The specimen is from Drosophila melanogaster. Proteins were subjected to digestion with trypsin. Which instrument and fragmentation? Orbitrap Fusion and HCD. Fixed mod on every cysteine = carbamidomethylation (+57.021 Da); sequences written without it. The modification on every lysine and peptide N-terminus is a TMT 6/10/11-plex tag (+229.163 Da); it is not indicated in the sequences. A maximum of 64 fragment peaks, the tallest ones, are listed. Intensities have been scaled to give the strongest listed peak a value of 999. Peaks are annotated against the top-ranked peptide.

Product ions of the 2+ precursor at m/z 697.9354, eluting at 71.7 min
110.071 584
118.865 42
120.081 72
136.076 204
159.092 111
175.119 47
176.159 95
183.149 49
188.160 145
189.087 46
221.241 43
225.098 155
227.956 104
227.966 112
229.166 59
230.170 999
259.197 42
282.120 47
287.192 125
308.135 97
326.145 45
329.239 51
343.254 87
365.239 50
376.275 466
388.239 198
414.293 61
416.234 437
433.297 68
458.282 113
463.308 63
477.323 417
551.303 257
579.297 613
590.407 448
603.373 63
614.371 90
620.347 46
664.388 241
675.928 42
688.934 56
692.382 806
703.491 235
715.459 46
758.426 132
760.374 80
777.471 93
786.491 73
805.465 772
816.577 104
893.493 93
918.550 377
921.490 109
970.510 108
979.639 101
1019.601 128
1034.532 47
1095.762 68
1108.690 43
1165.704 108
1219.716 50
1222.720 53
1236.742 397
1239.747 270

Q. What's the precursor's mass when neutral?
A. 1393.856 Da, which is the difference m/z − 1.00728 multiplied by 2.

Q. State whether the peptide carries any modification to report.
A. Nope.

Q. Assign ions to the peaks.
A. y1 +K at 376.28; y2 +T at 477.32; y3 +L at 590.41; y4 +L at 703.49; y5 +L at 816.58; y6 +Y at 979.64; y7 +E at 1108.69; b1 +G at 287.19; b2 +E at 416.23; b3 +Y at 579.30; b4 +L at 692.38; b5 +L at 805.47; b6 +L at 918.55; b7 +T at 1019.60; a1 at 259.20; a2 at 388.24; a3 at 551.30; a4 at 664.39; a5 at 777.47; precursor-H2O(2+) at 688.93; Y immonium at 136.08; cleaved tag at 230.17

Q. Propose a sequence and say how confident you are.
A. {"GEYLLLTK": 0.99}

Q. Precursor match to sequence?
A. The mass error is -1.7 ppm, as the calculated m/z is 697.9366.

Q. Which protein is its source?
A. L-2-hydroxyglutarate dehydrogenase, mitochondrial (L2HGDH, Q9VJ28), residues 271 to 278.

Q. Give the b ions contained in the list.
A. b1, b2, b3, b4, b5, b6 and b7.

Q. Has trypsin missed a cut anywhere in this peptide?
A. No.